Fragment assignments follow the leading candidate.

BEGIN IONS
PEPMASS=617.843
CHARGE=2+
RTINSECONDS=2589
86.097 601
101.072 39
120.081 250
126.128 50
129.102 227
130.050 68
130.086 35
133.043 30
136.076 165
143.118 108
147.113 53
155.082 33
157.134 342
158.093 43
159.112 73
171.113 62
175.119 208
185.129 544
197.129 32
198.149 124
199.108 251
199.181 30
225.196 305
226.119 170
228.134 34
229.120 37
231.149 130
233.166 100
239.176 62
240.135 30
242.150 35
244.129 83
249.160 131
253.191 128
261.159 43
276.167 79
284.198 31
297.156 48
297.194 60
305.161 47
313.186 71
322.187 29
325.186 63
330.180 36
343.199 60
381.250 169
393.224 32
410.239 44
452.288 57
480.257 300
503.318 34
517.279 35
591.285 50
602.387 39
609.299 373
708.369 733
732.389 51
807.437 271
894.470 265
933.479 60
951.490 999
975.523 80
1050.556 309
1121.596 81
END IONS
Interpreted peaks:
- y1, 175.119
- y2, 322.187
- y3, 393.224
- y4, 480.257
- y5, 609.299
- y6, 708.369
- y7, 807.437
- y8, 894.470
- y9, 951.490
- y10, 1050.556
- y11, 1121.596
- b2, 185.129
- b3, 284.198
- y1-NH3, 158.093
- y2-NH3, 305.161
- y5-H2O, 591.285
- y9-H2O, 933.479
- b5-H2O, 410.239
- a2, 157.134
- internal-AV-CO, 143.118
- internal-AV, 171.113
- internal-VGS-H2O, 226.119
- internal-AVG, 228.134
- internal-VE, 229.120
- internal-VGS, 244.129
- internal-VGSV, 343.199
- L/I immonium, 86.097
- F immonium, 120.081
Best hit: LAVGSVVESAFR (secure)
PTMs: none; Theoretical neutral mass: 1233.6717 Da; Cleavages seen: 11 of 11; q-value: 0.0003; Source protein: Podocan (Podn, Q7TQ62); Protein positions: 559-570; Measured neutral mass: 1233.671 Da

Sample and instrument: The biological source of the sample is Mus musculus. The protease here was trypsin. Acquisition was done on Q Exactive HF.